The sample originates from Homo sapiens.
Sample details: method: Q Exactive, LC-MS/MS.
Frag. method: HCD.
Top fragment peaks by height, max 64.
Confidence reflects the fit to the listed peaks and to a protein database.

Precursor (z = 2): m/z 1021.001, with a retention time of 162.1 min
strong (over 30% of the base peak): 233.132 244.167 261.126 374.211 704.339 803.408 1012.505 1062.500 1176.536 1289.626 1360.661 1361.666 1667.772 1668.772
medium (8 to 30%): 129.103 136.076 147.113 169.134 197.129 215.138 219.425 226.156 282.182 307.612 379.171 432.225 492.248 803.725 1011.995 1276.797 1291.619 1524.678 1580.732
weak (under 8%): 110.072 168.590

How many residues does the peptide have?
19 residues long.

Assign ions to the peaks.
y1 +K (147.113), y2 +P (244.167), y4 +GM (432.225), y7 +GSQ (704.339), y8 +V (803.408), y10 +C[+57.0215]V (1062.500), y11 +N (1176.536), y12 +L (1289.626), y13 +A (1360.661), y15 +GY (1580.732), y16 +S (1667.772), b2 +M[+15.9949]L (261.126), b3 +I (374.211), y1-H2O (129.103), y2-H2O (226.156), b2-CH4SO (197.129), a2 (233.132), parent-H2O++ (1011.995), parent-NH3++ (1012.505), imm(Y) (136.076), y13 isotope (1361.666), y16 isotope (1668.772)

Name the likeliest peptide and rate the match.
M[+15.9949]LISGYALNC[+57.0215]VVGSQGMPK
Estimated confidence: 0.99
Not ruled out: n/a